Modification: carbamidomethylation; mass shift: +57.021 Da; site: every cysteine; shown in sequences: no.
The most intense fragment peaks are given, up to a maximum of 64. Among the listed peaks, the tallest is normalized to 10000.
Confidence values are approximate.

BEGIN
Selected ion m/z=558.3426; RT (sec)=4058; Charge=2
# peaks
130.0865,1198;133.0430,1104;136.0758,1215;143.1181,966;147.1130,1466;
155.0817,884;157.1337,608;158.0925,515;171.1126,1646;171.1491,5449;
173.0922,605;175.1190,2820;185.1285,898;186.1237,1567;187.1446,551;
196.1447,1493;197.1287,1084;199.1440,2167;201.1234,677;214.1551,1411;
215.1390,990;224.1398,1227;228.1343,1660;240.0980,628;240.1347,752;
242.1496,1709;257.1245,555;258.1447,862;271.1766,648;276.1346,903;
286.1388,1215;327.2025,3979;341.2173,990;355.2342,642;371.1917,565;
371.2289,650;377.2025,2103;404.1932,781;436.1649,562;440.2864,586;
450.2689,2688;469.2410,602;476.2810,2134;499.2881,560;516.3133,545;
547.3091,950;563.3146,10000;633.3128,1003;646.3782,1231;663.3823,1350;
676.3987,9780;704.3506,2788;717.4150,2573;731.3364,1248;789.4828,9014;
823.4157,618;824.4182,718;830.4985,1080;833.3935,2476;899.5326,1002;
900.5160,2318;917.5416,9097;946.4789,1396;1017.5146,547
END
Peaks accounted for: 175.1190 y1 +R, 476.2810 y4 +STL, 563.3146 y5 +S, 676.3987 y6 +I, 789.4828 y7 +L, 917.5416 y8 +Q, 199.1440 b2 +VV, 327.2025 b3 +Q, 440.2864 b4 +L, 158.0925 y1-NH3, 271.1766 y2-NH3, 899.5326 y8-H2O, 900.5160 y8-NH3, 450.2689 y8-H2O++, 171.1491 a2, 187.1446 int TL-CO, 197.1287 int TL-H2O, 201.1234 int IS, 214.1551 int QL-CO, 215.1390 int TL, 228.1343 int VQ, 242.1496 int QL, 341.2173 int VQL, 355.2342 int QLI
Possible sequences:
* VVQLISSTLR, probability 0.99
Monoisotopic mass: 1114.6710 Da
Mass error: -0.3 ppm
Source protein: P-type Ca(2+) transporter (KK1_010053, A0A151TUX7)
Residues: 189-198
Species: Cajanus cajan
Precursor neutral mass: 1114.671 Da
Residues whose order the peaks leave open: S7-L9

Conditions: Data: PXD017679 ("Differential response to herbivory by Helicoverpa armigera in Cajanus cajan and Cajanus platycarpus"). The analysed material came from Cajanus cajan. Leaf protein extraction, FASP digestion with trypsin, C18 stage-tip cleanup, LC-MS/MS on Q Exactive HF. Conditions of this sample: material: leaf. Digestion was done with trypsin. The mass spectrometer used for acquisition was Q Exactive HF.